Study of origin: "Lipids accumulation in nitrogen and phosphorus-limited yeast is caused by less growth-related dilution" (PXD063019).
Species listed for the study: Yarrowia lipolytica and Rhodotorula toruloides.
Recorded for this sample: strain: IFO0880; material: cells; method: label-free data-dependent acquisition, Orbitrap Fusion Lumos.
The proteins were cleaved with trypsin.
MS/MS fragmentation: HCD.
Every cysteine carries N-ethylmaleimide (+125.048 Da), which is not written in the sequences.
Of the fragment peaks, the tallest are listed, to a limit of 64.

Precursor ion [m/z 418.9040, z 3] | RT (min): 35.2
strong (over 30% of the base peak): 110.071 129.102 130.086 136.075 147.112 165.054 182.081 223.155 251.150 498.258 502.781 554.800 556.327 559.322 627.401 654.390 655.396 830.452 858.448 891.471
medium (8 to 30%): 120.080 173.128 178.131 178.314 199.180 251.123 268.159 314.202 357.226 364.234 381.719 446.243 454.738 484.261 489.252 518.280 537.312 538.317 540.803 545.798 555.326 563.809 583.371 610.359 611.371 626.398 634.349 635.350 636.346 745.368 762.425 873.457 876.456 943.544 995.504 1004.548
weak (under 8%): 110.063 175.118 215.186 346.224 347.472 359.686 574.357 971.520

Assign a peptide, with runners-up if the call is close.
  HIIEGMRASLK (99%)

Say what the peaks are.
imm H = 110.071 | y1-H2O = 129.102 | y1-NH3 = 130.086 | y1 = 147.112 | a2 = 223.155 | b2 = 251.150 | b3-H2O = 346.224 | b3 = 364.234 | y7 2+ = 381.719 | y8 2+ = 446.243 | b8 2+ = 454.738 | b9-H2O 2+ = 489.252 | b9 2+ = 498.258 | y9 2+ = 502.781 | b10-H2O 2+ = 545.798 | b10 2+ = 554.800 | y10 2+ = 559.322 | y5 = 574.357 | y7 = 762.425 | y8-H2O = 873.457 | y8 = 891.471 | b9 = 995.504 | y9 = 1004.548

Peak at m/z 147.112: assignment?
The peak at m/z 147.112 is the ion y1, which here means the last residue (K), charge 1+.

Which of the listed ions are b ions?
b2, b3, b8, b9 and b10.